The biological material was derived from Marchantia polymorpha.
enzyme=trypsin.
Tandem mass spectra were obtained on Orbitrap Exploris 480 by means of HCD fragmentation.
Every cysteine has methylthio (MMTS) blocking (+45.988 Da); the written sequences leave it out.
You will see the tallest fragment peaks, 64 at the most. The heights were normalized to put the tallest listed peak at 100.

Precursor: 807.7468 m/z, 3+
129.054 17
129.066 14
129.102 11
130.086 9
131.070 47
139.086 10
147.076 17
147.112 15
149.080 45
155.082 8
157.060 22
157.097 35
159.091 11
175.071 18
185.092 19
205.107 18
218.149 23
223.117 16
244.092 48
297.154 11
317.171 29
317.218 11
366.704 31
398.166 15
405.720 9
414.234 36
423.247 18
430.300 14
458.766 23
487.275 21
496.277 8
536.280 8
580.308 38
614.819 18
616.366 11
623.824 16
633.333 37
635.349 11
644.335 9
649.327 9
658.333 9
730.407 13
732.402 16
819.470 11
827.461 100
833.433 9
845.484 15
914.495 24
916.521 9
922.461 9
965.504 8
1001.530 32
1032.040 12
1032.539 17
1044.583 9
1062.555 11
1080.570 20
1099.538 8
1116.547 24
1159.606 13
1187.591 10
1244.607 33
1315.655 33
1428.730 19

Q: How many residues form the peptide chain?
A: A total of 25 residues.

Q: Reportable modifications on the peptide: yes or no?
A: No, there is none to report.

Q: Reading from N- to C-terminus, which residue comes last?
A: Lysine (K)

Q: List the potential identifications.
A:
#1 SSSPPTSLHVLAGADSSPNGELVAK (near certain, 99%)

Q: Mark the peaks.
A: 147.112 y1, 218.149 y2, 317.218 y3, 430.300 y4, 616.366 y6, 730.407 y7, 827.461 y8, 414.234 y8 2+, 914.495 y9, 1001.530 y10, 1116.547 y11, 1187.591 y12, 1244.607 y13, 1315.655 y14, 1428.730 y15, 1032.040 y21 2+, 1080.570 y22 2+, 175.071 b2, 129.102 y1-H2O, 130.086 y1-NH3, 405.720 y8-NH3 2+, 649.327 y14-H2O 2+, 157.060 b2-H2O, 244.092 b3-H2O, 1159.606 b12-H2O, 580.308 b12-H2O 2+, 644.335 b14-H2O 2+, 147.076 a2, 129.066 internal AG, 157.097 internal SP-CO, 185.092 internal SP, 398.166 internal PNGE, 496.277 internal PPTSL, 536.280 internal PTSLH, 633.333 internal PPTSLH, 635.349 internal PTSLHV, 1032.539 y21 2+ 13C

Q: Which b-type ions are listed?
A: b2.